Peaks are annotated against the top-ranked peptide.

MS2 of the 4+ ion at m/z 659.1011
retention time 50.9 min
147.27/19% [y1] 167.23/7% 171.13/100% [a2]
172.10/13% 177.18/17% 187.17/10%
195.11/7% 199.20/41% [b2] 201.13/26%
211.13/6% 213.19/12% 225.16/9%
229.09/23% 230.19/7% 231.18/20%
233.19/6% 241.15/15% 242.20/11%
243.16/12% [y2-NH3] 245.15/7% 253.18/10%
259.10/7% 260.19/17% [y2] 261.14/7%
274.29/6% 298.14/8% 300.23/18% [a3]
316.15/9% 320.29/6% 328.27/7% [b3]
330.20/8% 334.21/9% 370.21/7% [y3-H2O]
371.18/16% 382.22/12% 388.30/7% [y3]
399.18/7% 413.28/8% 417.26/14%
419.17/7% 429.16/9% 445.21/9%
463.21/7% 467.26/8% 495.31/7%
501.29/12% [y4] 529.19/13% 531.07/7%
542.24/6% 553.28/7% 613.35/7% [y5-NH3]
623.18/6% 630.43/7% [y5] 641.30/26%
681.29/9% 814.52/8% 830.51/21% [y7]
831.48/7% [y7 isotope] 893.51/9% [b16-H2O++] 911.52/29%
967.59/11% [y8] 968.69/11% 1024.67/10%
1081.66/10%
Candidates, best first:
1) VVEEGFIEDHVEAVLHSIELQLK (prob. 90%)
Modified residues: none; Chemical formula: C119H189N29O38; Error: +0.2 ppm; Explained intensity: 37%; Species: Apis mellifera

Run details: The sample analysed here came from Apis mellifera. Proteolysis: trypsin. Fragment spectra were generated by HCD and measured on Orbitrap Exploris 240. The fragment scans are low resolution (about ±0.5 m/z).